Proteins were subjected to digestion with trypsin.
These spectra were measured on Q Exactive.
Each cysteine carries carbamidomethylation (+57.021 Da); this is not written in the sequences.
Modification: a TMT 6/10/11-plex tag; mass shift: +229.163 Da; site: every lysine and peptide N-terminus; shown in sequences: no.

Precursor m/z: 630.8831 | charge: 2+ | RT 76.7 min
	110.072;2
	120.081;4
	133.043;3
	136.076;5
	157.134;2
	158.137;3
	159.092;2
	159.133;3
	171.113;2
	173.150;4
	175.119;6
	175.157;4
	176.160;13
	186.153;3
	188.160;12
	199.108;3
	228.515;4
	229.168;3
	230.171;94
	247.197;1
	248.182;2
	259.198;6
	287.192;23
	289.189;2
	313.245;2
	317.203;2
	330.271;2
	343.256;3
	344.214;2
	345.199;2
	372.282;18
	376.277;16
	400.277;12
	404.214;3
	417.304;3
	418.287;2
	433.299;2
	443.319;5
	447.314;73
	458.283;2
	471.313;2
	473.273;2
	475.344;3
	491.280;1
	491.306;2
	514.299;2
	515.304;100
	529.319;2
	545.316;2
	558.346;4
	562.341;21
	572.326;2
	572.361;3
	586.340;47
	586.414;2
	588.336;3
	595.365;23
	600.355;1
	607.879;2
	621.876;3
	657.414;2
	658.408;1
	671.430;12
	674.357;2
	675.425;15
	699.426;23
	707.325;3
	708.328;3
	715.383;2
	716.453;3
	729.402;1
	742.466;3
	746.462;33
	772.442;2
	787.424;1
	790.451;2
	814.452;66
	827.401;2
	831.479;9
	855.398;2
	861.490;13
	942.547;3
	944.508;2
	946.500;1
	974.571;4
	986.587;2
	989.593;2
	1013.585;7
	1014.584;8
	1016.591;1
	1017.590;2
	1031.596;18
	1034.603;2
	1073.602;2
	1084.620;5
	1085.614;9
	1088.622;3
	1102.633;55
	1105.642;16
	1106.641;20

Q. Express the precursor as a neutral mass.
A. The m/z less the proton mass (1.00728), all multiplied by 2, is 1259.752 Da.

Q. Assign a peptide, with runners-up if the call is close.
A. GLDAIDKA - 0.99

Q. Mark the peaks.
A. 230.171 -> cleaved tag; 259.198 -> a1+; 287.192 -> b1+; 372.282 -> a2+; 400.277 -> b2+; 447.314 -> y2+; 515.304 -> b3+; 545.316 -> y3-NH3+; 558.346 -> a4+; 562.341 -> y3+; 586.340 -> b4+; 621.876 -> precursor-H2O++; 657.414 -> y4-H2O+; 671.430 -> a5+; 675.425 -> y4+; 699.426 -> b5+; 746.462 -> y5+; 814.452 -> b6+; 861.490 -> y6+; 974.571 -> y7+

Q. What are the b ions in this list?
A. b1, b2, b3, b4, b5 and b6.